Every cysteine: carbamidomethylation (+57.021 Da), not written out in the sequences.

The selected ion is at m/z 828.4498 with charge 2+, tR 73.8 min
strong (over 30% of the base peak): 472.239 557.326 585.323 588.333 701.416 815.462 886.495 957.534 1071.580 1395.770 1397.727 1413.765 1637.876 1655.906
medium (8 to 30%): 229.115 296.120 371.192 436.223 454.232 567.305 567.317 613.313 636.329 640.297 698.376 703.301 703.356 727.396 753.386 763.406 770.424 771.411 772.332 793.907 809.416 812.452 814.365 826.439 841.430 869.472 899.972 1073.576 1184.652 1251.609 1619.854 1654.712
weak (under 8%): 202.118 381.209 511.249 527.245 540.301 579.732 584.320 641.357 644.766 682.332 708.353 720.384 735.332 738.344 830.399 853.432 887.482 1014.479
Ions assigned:
588.333 → y6
701.416 → y7
815.462 → y8
886.495 → y9
957.534 → y10
1071.580 → y11
1184.652 → y12
1413.765 → y14
371.192 → b3
472.239 → b4
585.323 → b5
841.430 → b8
869.472 → y9-NH3
584.320 → y12-NH3^2+
698.376 → y14-H2O^2+
454.232 → b4-H2O
567.317 → b5-H2O
682.332 → b6-NH3
1251.609 → b12-NH3
557.326 → a5
Candidate peptides:
1) IEQTLNAANLEAAVAK [confident, 99%]
PTMs: none
Chemical formula: C71H122N20O25
Monoisotopic mass: 1654.8890 Da
Error: -2.4 ppm
Matched intensity: 51%
Bonds covered: 9 of 15
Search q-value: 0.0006
Protein: RagB/SusD domain protein (Fjoh_0404, A5FMX2)
Species: Flavobacterium johnsoniae
Order taken from the database: I1-E2, E11-K16

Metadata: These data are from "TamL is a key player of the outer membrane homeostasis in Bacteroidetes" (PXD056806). The sample is from Flavobacterium johnsoniae. Sample conditions: medium: CYE medium. The proteins had been digested by trypsin. Analysis was carried out on timsTOF Pro.